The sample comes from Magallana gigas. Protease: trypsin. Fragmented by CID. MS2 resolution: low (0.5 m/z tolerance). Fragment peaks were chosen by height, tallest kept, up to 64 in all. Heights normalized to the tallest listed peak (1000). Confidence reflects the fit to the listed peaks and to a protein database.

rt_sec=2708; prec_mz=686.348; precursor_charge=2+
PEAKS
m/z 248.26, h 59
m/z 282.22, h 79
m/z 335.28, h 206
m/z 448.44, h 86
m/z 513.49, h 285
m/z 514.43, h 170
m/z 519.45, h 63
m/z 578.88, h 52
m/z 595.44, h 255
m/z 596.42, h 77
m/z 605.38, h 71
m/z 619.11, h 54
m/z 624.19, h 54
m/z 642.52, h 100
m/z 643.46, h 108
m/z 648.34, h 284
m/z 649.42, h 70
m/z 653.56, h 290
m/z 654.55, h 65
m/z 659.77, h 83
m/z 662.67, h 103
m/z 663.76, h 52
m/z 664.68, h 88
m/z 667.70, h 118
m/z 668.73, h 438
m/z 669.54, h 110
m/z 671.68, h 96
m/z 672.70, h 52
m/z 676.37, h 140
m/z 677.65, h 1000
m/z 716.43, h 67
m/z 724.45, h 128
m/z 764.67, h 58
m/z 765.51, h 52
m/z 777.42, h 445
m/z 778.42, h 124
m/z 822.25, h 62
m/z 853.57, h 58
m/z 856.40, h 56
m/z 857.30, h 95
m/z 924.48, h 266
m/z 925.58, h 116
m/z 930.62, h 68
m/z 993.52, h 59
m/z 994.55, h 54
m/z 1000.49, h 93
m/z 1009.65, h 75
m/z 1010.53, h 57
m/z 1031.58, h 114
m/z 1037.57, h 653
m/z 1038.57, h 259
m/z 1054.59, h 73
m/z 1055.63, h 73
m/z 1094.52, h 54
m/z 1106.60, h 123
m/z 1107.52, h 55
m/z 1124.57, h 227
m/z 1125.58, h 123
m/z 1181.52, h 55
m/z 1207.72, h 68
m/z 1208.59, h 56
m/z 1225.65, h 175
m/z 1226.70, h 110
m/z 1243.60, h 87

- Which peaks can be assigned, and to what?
  248.26 (y2 +TK) | 335.28 (y3 +S) | 448.44 (y4 +L) | 595.44 (y5 +F) | 724.45 (y6 +E) | 853.57 (y7 +E) | 1000.49 (y8 +F) | 578.88 (y9^2 +R) | 648.34 (b5) | 777.42 (b6 +E) | 924.48 (b7 +F) | 1037.57 (b8 +L) | 1124.57 (b9 +S) | 1225.65 (b10 +T) | 1106.60 (b9-H2O) | 1207.72 (b10-H2O) | 1009.65 (a8) | 677.65 (prec-H2O^2) | 596.42 (y5 iso1) | 649.42 (b5 iso1) | 778.42 (b6 iso1) | 925.58 (b7 iso1) | 1038.57 (b8 iso1) | 1125.58 (b9 iso1) | 1226.70 (b10 iso1)

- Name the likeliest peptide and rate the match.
  SQRFEEFLSTK, 0.99

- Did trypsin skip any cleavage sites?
  The missed-cleavage count is 1, with no cut after R3.

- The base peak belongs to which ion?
  The ion prec-H2O^2 gives the peak at m/z 677.65; it corresponds to the whole peptide after loss of water.